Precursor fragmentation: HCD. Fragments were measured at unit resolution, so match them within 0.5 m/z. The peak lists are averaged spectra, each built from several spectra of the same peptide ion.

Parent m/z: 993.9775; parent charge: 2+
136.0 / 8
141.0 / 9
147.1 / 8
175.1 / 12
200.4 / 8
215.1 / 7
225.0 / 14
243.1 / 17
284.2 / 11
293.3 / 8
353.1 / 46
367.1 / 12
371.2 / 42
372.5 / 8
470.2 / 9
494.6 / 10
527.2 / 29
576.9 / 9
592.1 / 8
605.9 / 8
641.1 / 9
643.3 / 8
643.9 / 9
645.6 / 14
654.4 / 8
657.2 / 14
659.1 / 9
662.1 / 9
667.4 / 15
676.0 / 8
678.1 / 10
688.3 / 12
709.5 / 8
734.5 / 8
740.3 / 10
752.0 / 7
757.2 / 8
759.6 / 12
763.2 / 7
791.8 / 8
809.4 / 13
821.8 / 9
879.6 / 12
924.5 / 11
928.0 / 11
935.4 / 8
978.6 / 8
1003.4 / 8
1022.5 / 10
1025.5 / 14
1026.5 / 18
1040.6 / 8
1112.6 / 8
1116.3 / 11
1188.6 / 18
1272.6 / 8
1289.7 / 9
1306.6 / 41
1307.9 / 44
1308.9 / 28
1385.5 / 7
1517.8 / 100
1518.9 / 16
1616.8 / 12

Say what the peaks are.
1517.8 y14; 353.1 b3-H2O; 371.2 b3; 1188.6 y11; 243.1 b2; 1518.9 y14 iso1; 667.4 y6; 1025.5 y10; 225.0 b2-H2O; 645.6 y12++; 809.4 y8; 1616.8 y15; 759.6 y14++; 924.5 y9; 470.2 b4; 1289.7 y12; 136.0 immonium Y; 1272.6 y12-NH3; 147.1 y1; 215.1 a2

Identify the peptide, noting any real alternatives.
ELQVPMTYTDAAGNTFTK
How sure: 0.99
Alternative assignments: nothing close

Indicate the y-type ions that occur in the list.
y1, y6, y8, y9, y10, y11, y12, y14 and y15.

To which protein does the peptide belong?
Membrane protein insertase YidC (yidC, P25714), residues 146 to 163.

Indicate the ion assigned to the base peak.
The peak at m/z 1517.8 is assigned to y14, which represents the last 14 residues (PMTYTDAAGNTFTK), charge 1+.

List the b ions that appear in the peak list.
b2, b3 and b4.